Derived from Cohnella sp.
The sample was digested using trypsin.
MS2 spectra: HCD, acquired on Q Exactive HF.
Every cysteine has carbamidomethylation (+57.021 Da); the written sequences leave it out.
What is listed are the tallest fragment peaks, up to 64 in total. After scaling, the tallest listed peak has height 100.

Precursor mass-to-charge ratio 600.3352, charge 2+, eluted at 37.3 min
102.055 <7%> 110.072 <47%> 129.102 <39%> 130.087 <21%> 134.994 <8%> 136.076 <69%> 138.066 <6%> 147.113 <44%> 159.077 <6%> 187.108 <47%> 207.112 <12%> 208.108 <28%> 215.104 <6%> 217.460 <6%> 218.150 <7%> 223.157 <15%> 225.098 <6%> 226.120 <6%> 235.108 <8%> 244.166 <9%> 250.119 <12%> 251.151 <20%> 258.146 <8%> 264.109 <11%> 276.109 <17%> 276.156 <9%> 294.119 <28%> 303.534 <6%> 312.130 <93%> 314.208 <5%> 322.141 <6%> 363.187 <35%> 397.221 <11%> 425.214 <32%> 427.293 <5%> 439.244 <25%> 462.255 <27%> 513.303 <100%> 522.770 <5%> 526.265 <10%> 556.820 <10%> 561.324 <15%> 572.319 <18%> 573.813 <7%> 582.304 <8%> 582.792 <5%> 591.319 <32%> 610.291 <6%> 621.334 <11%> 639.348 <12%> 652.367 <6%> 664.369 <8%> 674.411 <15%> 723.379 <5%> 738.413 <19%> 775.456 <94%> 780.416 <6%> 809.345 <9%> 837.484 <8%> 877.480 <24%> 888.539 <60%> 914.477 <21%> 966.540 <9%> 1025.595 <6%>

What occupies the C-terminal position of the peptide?
Lysine [K].

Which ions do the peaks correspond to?
147.113 is y1, 276.156 is y2, 363.187 is y3, 462.255 is y4, 561.324 is y5, 674.411 is y6, 775.456 is y7, 888.539 is y8, 1025.595 is y9, 513.303 is y9²⁺, 556.820 is y10²⁺, 312.130 is b3, 425.214 is b4, 526.265 is b5, 639.348 is b6, 738.413 is b7, 837.484 is b8, 129.102 is y1-H2O, 130.087 is y1-NH3, 258.146 is y2-H2O, 294.119 is b3-H2O, 621.334 is b6-H2O, 397.221 is a4, 187.108 is VS internal, 223.157 is HI-CO internal, 225.098 is SH internal, 251.151 is HI internal, 314.208 is TLV internal, 427.293 is ITLV internal, 102.055 is imm. E, 110.072 is imm. H

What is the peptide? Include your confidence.
- SSHITLVVSEK, 0.99

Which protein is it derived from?
Large ribosomal subunit protein uL22 (rplV, A0A3D9HW15, Cohnella phaseoli), residues 102 to 112; it is shared, with other genes numbering 1.

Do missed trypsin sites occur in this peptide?
None.